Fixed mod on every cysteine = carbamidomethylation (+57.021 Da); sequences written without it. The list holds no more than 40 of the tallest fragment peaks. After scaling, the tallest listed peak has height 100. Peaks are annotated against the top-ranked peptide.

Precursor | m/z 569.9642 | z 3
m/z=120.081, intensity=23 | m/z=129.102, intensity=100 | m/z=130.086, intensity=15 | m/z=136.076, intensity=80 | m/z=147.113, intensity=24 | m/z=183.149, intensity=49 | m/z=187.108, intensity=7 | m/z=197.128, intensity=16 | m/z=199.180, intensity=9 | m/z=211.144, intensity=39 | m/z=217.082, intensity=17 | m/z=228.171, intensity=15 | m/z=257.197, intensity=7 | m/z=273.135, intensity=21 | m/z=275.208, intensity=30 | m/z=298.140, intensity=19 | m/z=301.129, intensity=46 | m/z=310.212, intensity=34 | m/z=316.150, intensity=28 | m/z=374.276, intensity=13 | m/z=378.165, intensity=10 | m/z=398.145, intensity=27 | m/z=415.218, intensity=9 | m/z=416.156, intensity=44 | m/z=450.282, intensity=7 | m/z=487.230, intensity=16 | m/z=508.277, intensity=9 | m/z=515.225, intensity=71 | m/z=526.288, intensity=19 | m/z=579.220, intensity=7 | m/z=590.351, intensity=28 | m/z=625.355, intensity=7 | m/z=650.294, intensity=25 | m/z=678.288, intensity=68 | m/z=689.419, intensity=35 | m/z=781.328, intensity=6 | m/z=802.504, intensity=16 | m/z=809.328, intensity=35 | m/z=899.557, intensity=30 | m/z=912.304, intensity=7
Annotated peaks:
* 129.102 = y1-H2O
* 130.086 = y1-NH3
* 136.076 = immonium Y
* 147.113 = y1
* 183.149 = int PL-CO
* 187.108 = int VS
* 211.144 = int PL
* 217.082 = int SE
* 228.171 = int VK
* 257.197 = y2-H2O
* 273.135 = a2
* 275.208 = y2
* 298.140 = int VSE-H2O
* 301.129 = b2
* 310.212 = int PLV
* 316.150 = int VSE
* 374.276 = y3
* 378.165 = int YDV
* 398.145 = b3-H2O
* 415.218 = int VSEV
* 416.156 = b3
* 450.282 = y8 2+
* 487.230 = a4
* 515.225 = b4
* 526.288 = int PLVSE
* 590.351 = y5
* 625.355 = int PLVSEV
* 650.294 = a5
* 678.288 = b5
* 689.419 = y6
* 802.504 = y7
* 809.328 = b6
* 899.557 = y8
Candidate peptides:
#1 HYDVYMPLVSEVKK, probability 0.99
PTMs: none; Formula: C79H122N18O22S; Theoretical neutral mass: 1706.8702 Da; Precursor error: +0.3 ppm; Matched intensity: 93%; Cleavages seen: 11 of 13; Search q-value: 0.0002; From protein: Oligopeptidase F (pepF, Q73JD6); Residues: 327-340; Neutral mass: 1706.871 Da; Stretches of unproven order: H1-Y2, S10-E11

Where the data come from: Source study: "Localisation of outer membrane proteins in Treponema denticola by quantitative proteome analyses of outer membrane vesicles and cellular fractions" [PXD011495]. Sample: Treponema denticola ATCC 35405. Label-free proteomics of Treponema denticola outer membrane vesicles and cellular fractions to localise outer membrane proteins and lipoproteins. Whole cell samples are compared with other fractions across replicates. The sample: strain: ATCC 35405. Enzyme used for proteolysis: trypsin. Instrument of acquisition: Q Exactive.